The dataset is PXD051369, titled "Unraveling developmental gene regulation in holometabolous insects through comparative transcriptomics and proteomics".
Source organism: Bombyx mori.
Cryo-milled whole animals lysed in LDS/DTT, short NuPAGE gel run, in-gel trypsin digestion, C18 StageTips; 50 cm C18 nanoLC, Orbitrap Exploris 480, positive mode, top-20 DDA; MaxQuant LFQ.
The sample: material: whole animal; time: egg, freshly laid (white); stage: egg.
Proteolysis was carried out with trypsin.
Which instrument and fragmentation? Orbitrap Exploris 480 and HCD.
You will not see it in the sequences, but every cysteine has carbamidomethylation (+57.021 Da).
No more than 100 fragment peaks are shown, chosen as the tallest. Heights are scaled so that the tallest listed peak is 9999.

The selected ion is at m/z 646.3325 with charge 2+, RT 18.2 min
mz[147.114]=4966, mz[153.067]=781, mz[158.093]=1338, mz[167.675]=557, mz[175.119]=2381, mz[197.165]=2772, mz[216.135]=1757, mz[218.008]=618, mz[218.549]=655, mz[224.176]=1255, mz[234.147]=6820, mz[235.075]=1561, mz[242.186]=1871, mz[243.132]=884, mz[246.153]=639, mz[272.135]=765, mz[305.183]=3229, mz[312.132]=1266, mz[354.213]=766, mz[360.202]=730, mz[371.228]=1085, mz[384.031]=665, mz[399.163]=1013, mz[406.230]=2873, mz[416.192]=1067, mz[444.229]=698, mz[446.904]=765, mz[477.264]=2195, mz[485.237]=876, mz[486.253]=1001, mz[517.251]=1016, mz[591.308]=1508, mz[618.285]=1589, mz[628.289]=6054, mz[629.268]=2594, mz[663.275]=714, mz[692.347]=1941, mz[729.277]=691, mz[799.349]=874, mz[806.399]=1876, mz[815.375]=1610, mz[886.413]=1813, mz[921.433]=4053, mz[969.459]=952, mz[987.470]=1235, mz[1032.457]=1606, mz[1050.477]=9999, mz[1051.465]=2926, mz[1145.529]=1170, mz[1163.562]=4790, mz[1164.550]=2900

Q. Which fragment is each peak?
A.
147.11	y1+ +K
234.15	y2+ +S
305.18	y3+ +A
406.23	y4+ +T
477.26	y5+ +A
591.31	y6+ +N
692.35	y7+ +T
806.40	y8+ +N
921.43	y9+ +N(deam)
1050.48	y10+ +E
1163.56	y11+ +L
242.19	b2+ +KL
371.23	b3+ +E
486.25	b4+ +N(deam)
815.38	b7+ +NTN
886.41	b8+ +A
987.47	b9+ +T
1145.53	b11+ +AS
216.14	y2-H2O+
1032.46	y10-H2O+
224.18	b2-H2O+
969.46	b9-H2O+
485.24	b9-H2O++
243.13	int. LE

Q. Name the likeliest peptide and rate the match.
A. KLEN(deam)NTNATASK - 98%

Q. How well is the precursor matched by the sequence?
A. The deviation from the calculated m/z of 646.3281 is +6.9 ppm.

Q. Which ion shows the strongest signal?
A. That's y10+ at m/z 1050.477, in other words the last 10 residues (ENNTNATASK), charge 1+.

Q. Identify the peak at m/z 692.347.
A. The ion y7+ accounts for m/z 692.347: the last 7 residues (TNATASK), charge 1+.

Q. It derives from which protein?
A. FK506-binding protein (FKBP45, Q4JI71), residues 121 to 132.